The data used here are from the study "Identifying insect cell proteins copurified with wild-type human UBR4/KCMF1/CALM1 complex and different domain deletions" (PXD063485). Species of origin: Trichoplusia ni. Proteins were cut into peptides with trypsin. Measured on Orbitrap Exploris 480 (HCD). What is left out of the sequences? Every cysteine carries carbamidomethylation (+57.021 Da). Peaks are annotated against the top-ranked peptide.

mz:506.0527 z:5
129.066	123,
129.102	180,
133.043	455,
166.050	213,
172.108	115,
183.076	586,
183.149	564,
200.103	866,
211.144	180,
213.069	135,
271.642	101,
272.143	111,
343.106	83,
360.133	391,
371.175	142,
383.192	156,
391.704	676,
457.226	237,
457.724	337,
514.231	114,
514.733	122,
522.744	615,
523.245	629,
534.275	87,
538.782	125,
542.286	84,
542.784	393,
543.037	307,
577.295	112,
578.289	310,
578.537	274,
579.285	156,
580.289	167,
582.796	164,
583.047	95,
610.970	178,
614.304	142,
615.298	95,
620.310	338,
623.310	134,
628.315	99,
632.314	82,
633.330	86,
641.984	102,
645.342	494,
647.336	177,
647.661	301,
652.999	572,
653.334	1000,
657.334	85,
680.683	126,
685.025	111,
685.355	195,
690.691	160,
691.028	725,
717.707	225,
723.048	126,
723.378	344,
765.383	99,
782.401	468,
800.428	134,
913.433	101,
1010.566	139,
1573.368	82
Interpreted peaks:
* 653.334 = y17 3+ isotope
* 200.103 = b2
* 391.704 = y7 2+
* 523.245 = y9 2+ isotope
* 522.744 = y9 2+
* 183.076 = b2-NH3
* 652.999 = y17 3+
* 645.342 = y6
* 782.401 = y7
* 133.043 = Imm-C(cam)
* 360.133 = b3
* 457.226 = y8 2+
* 129.102 = y1-H2O
* 690.691 = y18 3+
* 383.192 = y7-NH3 2+
* 579.285 = y10 2+
* 371.175 = CPI internal
* 723.048 = y19 3+
* 514.733 = y9-NH3 2+ isotope
* 172.108 = a2
* 514.231 = y9-NH3 2+
* 913.433 = y8
* 628.315 = y6-NH3
* 343.106 = b3-NH3
* 632.314 = precursor 4+
Candidate peptides:
1) AQCPIVERLTNSLMMHGRNNGK (confidence 0.90)
Mods: only the fixed ones
Theoretical neutral mass: 2525.2414 Da
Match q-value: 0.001
Neutral mass: 2525.227 Da